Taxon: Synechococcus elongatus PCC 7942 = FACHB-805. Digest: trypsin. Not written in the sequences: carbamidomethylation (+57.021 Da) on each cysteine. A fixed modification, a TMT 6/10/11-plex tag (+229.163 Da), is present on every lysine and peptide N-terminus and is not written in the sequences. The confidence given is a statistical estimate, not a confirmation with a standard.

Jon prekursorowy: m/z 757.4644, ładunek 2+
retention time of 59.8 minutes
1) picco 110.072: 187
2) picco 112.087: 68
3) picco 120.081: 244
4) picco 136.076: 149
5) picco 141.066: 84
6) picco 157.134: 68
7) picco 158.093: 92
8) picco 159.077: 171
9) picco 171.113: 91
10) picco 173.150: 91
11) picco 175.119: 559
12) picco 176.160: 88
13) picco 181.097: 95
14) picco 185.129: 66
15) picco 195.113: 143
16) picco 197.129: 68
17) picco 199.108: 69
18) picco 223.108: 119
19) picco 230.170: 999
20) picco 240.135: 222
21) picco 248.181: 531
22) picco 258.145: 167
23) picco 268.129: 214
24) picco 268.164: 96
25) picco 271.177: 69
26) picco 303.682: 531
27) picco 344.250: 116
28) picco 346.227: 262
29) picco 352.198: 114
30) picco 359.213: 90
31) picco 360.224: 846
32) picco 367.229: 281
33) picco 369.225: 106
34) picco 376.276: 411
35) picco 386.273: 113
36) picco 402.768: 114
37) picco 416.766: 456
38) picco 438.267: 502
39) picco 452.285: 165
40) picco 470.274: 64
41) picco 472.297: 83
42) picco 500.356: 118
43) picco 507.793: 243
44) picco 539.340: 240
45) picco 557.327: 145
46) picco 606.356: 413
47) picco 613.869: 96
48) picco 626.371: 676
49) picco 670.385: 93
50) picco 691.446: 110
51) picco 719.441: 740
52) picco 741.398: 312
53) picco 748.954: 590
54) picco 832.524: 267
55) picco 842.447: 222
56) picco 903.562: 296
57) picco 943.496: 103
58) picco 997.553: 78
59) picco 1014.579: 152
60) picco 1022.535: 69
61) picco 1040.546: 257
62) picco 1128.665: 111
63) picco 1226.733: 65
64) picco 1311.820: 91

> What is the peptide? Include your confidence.
  RIGSELEVLLR, 0.99

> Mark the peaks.
| m/z | ion |
|---|---|
| 175.119 | y1 |
| 500.356 | y4 |
| 1128.665 | y10 |
| 386.273 | b1 |
| 1014.579 | b7 |
| 507.793 | b7²⁺ |
| 557.327 | b8²⁺ |
| 1226.733 | b9 |
| 613.869 | b9²⁺ |
| 158.093 | y1-NH3 |
| 271.177 | y2-NH3 |
| 997.553 | b7-NH3 |
| 748.954 | precursor-NH3²⁺ |
| 240.135 | internal IGS-H2O |
| 258.145 | internal IGS |
| 112.087 | R-NH3 immonium |
| 230.170 | tag ion |